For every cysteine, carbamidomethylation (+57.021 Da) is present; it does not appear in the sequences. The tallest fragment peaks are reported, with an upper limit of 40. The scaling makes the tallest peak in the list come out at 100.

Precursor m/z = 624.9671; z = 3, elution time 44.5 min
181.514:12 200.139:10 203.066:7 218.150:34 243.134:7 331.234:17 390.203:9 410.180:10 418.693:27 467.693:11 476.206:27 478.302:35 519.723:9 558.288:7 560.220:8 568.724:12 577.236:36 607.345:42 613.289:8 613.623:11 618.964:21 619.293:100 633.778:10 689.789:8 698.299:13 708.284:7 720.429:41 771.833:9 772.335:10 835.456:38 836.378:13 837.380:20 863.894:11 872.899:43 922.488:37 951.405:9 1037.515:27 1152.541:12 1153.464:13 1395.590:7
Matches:
1. KADKDYDDSDLEFLAK | very strong, 99%
Modifications: none; Calculated mass: 1871.8789 Da; Error: +0.3 ppm; Intensity explained: 94%; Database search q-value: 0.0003; Protein match: Translation machinery associated TMA7 (CHLRE_10g438600v5, A0A2K3DAC3)
Matched peaks: 200.139: b2+; 203.066: internal DS; 218.150: y2+; 243.134: internal LE; 331.234: y3+; 390.203: internal LEF; 410.180: b7-NH3++; 418.693: b7++; 467.693: b8-NH3++; 476.206: b8++; 478.302: y4+; 519.723: b9++; 558.288: b5+; 568.724: b10-NH3++; 577.236: b10++; 607.345: y5+; 618.964: prec-H2O+++; 619.293: prec-NH3+++; 633.778: b11++; 689.789: b12-NH3++; 698.299: b12++; 720.429: y6+; 771.833: b13++; 772.335: b13++ M+1; 835.456: y7+; 836.378: b7+; 837.380: y14++; 863.894: b15++; 872.899: y15++; 922.488: y8+; 951.405: b8+; 1037.515: y9+; 1152.541: y10+; 1153.464: b10+; 1395.590: b12+

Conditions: Sample origin: Chlamydomonas reinhardtii. The sample: strain: CC-4422 (dhc1b-3, mt+); genotype: dhc1b-3 temperature-sensitive dynein-2 heavy chain mutant; material: cilia; treatment: 34 °C for 10 hours, in situ DSSO cross-linking; medium: Tris-acetate-phosphate (TAP); extract: DSSO cross-linked peptides, size exclusion chromatography fraction; fraction: SEC B12. Protein digestion was performed with trypsin. The data come from Orbitrap Eclipse.